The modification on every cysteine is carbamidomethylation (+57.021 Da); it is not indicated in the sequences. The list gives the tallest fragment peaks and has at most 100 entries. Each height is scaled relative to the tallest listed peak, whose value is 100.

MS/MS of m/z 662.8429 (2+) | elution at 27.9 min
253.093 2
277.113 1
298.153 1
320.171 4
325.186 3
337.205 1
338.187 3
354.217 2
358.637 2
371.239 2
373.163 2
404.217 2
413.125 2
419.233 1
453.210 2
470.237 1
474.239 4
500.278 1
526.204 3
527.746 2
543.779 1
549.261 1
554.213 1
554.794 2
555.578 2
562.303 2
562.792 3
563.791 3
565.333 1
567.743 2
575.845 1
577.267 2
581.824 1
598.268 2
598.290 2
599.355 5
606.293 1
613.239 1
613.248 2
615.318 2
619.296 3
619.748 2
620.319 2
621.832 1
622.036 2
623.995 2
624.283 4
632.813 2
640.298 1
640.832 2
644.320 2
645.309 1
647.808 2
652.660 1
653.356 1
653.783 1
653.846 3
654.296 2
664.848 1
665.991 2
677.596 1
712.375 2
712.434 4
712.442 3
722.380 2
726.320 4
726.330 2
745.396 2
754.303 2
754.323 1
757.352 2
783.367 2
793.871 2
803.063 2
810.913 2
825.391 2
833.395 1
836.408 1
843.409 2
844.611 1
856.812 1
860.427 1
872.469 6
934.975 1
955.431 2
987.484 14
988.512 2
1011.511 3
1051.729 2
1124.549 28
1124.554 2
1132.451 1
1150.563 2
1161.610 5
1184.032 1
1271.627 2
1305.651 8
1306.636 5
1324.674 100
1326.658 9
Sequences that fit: {"SLHDCIVEPVR": "secure"}
Chemical formula: C56H93N17O18S | Error: +8.1 ppm | Cleavages seen: 8 of 10 | Stretches of unproven order: S1-L2, P9-V10
Fragment assignments: 1324.674 [p], 987.484 [y8], 872.469 [y7], 599.355 [y5], 726.320 [b6], 712.434 [y6], 320.171 [b3-H2O], 338.187 [b3], 453.210 [b4], 1150.563 [b10], 354.217 [y3-NH3], 825.391 [b7], 1124.554 [y9], 371.239 [y3], 613.239 [b5], 500.278 [y4]

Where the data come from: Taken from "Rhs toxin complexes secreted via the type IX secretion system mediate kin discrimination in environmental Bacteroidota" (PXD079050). The sample is from Chryseobacterium nematophagum. Enzymatic digestion was performed using trypsin. Acquisition instrument: timsTOF HT.